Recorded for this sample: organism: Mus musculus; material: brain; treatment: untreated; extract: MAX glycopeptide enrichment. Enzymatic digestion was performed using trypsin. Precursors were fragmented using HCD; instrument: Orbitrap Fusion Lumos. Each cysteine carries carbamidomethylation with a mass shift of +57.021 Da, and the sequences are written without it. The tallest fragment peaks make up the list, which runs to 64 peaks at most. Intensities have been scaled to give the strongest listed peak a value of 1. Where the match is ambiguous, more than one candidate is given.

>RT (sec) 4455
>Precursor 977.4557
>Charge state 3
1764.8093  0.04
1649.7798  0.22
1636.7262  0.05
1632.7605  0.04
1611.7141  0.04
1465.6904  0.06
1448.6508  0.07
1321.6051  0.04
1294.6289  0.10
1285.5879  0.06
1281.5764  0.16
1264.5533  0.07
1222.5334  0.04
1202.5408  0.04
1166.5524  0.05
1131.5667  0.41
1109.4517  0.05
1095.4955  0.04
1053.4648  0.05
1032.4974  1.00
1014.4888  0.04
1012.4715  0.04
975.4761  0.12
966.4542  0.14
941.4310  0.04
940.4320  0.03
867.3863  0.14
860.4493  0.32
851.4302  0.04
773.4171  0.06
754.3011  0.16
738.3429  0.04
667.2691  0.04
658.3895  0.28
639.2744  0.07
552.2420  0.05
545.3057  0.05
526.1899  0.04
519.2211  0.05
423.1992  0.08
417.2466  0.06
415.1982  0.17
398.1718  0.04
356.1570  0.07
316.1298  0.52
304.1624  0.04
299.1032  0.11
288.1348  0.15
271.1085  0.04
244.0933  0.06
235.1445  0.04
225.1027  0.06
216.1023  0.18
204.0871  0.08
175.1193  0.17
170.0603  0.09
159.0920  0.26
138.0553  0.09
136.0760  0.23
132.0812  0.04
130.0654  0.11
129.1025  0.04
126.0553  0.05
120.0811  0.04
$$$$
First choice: WEVISDEHGIDPSGNYVGDSDLQLER (prob. 0.99)
Calculated monoisotopic mass: 2929.3366 Da; Precursor error: +3.0 ppm; Explained intensity: 67%; Termini: one end was not made by the enzyme; Order not fixed by the main ion series: W1-E2, I4-G9, P12-S13, G14-N15
Explained peaks:
136.0760: Imm-Y
159.0920: Imm-W
175.1193: y1+
288.1348: a2+
304.1624: y2+
316.1298: b2+
356.1570: internal-PSGN
415.1982: b3+
417.2466: y3+
423.1992: internal-HGID
519.2211: internal-PSGNY
545.3057: y4+
658.3895: y5+
773.4171: y6+
860.4493: y7+
975.4761: y8+
1014.4888: y9-H2O+
1032.4974: y9+
1053.4648: b9+
1131.5667: y10+
1166.5524: b10+
1281.5764: b11+
1294.6289: y11+
1465.6904: y13+
1632.7605: y15-NH3+
1636.7262: b15+
1649.7798: y15+
1764.8093: y16+